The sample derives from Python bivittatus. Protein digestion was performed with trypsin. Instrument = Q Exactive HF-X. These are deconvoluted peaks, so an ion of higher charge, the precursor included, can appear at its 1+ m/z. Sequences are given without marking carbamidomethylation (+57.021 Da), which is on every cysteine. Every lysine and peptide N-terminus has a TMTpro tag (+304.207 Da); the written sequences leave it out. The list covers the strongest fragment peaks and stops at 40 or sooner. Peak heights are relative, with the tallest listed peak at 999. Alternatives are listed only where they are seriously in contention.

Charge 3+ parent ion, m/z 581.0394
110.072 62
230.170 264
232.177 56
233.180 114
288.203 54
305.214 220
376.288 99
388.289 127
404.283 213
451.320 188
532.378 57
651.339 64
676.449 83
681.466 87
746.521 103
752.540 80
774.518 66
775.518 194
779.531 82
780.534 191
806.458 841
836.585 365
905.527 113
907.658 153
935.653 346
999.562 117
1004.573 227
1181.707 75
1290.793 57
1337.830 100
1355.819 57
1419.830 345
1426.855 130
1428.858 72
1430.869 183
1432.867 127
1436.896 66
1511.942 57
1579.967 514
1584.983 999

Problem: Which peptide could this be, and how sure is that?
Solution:
* VKVPEEK - 0.85
* KVVPEEK - 0.10

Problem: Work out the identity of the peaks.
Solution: 305.21 -> intact tag | 376.29 -> a_1 | 404.28 -> b_1 | 451.32 -> y_1 | 806.46 -> y_4 | 836.59 -> b_2 | 905.53 -> y_5 | 907.66 -> a_3 | 935.65 -> b_3 | 1290.79 -> b_6 | 1337.83 -> y_6

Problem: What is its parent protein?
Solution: Protein cordon-bleu-like (LOC103068048, A0A9F2RCJ4), residues 123 to 129.

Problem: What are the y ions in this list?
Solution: y1, y4, y5 and y6.

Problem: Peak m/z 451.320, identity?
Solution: Ion: y_1. m/z: 451.320. Corresponds to the last residue (K), charge 1+.